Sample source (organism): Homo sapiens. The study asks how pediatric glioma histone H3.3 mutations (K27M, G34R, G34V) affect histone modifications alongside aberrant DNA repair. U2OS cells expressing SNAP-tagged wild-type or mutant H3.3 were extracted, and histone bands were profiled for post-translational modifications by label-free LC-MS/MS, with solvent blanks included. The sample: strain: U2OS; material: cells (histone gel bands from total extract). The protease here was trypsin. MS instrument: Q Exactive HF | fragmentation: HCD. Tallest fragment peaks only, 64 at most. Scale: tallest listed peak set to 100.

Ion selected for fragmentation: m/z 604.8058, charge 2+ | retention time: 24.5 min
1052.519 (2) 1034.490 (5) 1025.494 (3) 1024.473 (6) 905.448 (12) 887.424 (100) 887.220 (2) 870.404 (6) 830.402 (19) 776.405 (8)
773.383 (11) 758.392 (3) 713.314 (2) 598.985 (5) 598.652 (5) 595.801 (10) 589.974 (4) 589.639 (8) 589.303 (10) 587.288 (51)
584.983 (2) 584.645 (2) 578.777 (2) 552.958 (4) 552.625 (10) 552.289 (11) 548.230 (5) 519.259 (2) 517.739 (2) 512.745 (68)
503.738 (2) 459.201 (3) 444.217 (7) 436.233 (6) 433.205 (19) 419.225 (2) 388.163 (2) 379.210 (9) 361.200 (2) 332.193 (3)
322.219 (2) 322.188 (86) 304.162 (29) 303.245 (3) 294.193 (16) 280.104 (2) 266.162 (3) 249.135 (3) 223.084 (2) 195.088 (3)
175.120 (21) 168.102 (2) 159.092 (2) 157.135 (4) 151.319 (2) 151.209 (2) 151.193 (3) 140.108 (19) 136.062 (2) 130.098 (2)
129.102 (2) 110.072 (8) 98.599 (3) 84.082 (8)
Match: K(+56.03)HGGPKDEER, probability 75% / (+56.03)-KHGGPKDEER, probability 15%
Localization is not certain.
From protein: Superoxide dismutase [Cu-Zn] (SOD1, P00441)
Taxon: Homo sapiens
Measured neutral mass: 1207.597 Da
Annotated peaks under the best match: 887.424 y8+ | 322.188 b2+ | 512.745 y9++ | 304.162 y2+ | 175.120 y1+ | 830.402 y7+ | 433.205 y3+ | 294.193 a2+ | 905.448 b8+ | 773.383 y6+ | 595.801 prec-H2O++ | 379.210 b3+ | 110.072 H immonium | 776.405 b7+ | 84.082 K-NH3 immonium | 444.217 y8++ | 870.404 y8-NH3+ | 436.233 b4+ | 1024.473 y9+ | 1034.490 b9+ | 548.230 y4+ | 157.135 a1+ | 195.088 HG internal | 758.392 b7-H2O+ | 361.200 b3-H2O+ | 503.738 y9-H2O++